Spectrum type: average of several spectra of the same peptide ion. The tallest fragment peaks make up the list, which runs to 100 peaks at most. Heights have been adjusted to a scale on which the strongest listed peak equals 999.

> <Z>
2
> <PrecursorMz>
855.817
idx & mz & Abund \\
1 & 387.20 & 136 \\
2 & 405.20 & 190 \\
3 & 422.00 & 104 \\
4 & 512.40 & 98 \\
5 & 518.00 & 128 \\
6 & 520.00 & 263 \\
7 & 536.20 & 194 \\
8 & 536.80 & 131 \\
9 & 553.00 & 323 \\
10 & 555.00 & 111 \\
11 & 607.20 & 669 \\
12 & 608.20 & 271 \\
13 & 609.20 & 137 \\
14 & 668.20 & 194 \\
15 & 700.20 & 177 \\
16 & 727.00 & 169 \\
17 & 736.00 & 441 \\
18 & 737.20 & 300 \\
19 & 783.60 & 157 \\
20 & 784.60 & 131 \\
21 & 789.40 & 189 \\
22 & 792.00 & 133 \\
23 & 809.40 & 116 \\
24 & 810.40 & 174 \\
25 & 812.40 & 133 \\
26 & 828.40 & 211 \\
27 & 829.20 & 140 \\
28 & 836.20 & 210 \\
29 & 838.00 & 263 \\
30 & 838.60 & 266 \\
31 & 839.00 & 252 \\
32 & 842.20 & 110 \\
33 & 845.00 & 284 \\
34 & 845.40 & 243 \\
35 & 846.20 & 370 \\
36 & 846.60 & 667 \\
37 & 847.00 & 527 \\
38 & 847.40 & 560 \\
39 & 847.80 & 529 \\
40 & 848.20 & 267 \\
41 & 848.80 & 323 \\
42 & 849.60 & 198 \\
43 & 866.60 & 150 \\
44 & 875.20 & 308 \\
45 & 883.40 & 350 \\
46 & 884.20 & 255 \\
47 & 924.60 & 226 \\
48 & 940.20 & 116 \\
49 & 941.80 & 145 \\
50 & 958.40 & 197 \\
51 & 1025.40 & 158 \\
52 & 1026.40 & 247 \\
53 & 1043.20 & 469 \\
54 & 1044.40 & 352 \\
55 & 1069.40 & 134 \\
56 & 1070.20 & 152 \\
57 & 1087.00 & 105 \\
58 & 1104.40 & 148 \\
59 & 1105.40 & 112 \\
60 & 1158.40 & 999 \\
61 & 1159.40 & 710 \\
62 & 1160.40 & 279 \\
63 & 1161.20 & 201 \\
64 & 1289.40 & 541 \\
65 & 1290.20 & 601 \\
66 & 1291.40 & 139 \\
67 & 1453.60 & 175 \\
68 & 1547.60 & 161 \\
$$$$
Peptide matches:
1. GSNYMDC(cam)FESDEEK (prob. 99%)
Molecular formula: C69H99N17O30S2
Theoretical neutral mass: 1709.6185 Da
Matched intensity: 39%
Bonds covered: 10 of 13
Protein match: Retinoid isomerohydrolase (rpe65a, Q6PBW5)
Residues: 272-285
Taxon: Danio rerio
Residues whose order the peaks leave open: G1-S2, E12-K14
Fragment ions: 405.20 (y3), 520.00 (y4), 607.20 (y5), 736.00 (y6), 883.40 (y7), 1043.20 (y8), 1158.40 (y9), 1289.40 (y10), 727.00 (y11(2+)), 783.60 (y12(2+)), 422.00 (b4), 553.00 (b5), 668.20 (b6), 1104.40 (b9), 536.20 (b5-17), 846.60 (precursor-18(2+)), 608.20 (y5 iso1), 1105.40 (b9 iso1), 1159.40 (y9 iso1)

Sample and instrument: Origin (species): Danio rerio. The peptide ions were fragmented by CID. MS2 resolution: low (0.5 m/z tolerance).